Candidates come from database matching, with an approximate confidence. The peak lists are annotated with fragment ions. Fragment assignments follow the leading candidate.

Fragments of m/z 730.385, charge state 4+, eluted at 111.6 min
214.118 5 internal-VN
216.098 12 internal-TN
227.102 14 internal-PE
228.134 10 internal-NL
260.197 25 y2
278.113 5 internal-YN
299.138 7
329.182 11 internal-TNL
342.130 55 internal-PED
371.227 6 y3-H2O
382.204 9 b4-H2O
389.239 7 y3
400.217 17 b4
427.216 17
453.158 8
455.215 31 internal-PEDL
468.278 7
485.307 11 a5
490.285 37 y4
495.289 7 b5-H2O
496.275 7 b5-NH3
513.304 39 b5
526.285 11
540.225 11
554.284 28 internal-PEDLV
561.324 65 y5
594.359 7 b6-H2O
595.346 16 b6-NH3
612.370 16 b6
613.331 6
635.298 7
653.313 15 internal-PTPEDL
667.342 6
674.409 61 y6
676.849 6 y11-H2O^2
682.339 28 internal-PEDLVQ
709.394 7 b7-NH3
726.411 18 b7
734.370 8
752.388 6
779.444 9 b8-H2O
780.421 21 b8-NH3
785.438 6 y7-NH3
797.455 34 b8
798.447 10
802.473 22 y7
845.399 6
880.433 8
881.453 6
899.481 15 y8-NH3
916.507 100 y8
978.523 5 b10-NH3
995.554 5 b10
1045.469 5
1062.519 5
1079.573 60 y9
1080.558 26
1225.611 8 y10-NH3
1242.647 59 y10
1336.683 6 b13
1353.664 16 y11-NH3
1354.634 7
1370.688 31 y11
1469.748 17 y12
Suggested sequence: LATNLVNAPTPEDLVQYYNQLATELK
Posterior probability: 99%
Close rivals: none found
Modified residues: none
Formula: C131H208N32O43
Calculated monoisotopic mass: 2917.5073 Da
Intensity explained: 86%
Backbone bonds with an ion: 18 of 25
Protein: Phosphoacetylglucosamine mutase (SMACR_05188, A0A8S8ZSI7)
Species: Sordaria macrospora
Precursor neutral mass: 2917.511 Da

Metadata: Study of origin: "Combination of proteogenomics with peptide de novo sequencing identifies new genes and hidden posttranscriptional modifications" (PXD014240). Source organism: Sordaria macrospora. Recorded for this sample: strain: R19027 (wild type); genotype: wild type; genome: PRJNA391581; material: mycelium; time: 7 days; medium: BMM liquid medium; method: trypsin digestion, pH 8. Proteolytic enzyme: trypsin.